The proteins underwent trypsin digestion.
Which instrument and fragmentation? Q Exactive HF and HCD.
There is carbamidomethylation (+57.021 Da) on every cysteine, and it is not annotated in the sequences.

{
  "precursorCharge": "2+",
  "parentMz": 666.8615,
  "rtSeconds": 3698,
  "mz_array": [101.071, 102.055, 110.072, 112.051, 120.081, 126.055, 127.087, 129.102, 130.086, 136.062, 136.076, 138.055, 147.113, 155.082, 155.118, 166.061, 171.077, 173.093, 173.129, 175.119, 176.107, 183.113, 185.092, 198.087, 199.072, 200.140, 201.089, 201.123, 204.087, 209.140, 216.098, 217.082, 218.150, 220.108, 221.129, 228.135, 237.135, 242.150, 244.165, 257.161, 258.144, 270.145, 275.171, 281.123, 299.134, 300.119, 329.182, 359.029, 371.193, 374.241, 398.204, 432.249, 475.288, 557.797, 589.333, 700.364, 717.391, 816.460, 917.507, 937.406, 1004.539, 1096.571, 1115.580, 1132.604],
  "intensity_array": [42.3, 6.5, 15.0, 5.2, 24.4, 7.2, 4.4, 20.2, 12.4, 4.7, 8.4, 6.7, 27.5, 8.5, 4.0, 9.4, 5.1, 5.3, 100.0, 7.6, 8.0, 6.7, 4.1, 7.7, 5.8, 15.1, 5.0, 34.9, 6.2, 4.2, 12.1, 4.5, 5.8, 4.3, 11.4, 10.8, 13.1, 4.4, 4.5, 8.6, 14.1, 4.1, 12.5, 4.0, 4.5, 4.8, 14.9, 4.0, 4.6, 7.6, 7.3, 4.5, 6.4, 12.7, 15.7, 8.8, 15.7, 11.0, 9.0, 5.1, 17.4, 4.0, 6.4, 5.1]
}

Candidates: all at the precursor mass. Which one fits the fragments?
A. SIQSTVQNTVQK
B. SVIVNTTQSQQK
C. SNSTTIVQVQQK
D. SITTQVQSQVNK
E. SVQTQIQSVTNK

A: SIQSTVQNTVQK.

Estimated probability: 99%
Matched peaks: imm(Q) 101.07 | y1-H2O 129.10 | y1-NH3 130.09 | y1 147.11 | a2 173.13 | b2-H2O 183.11 | int(QS-H2O) 198.09 | int(VQ-CO) 200.14 | b2 201.12 | int(QS) 216.10 | int(VQ) 228.14 | int(IQ) 242.15 | y2-H2O 257.16 | y2-NH3 258.14 | y2 275.17 | b3 329.18 | y3 374.24 | b4-H2O 398.20 | y4 475.29 | y10-H2O(2+) 557.80 | y5 589.33 | y6-NH3 700.36 | y6 717.39 | y7 816.46 | y8 917.51 | y9 1004.54 | y10-NH3 1115.58 | y10 1132.60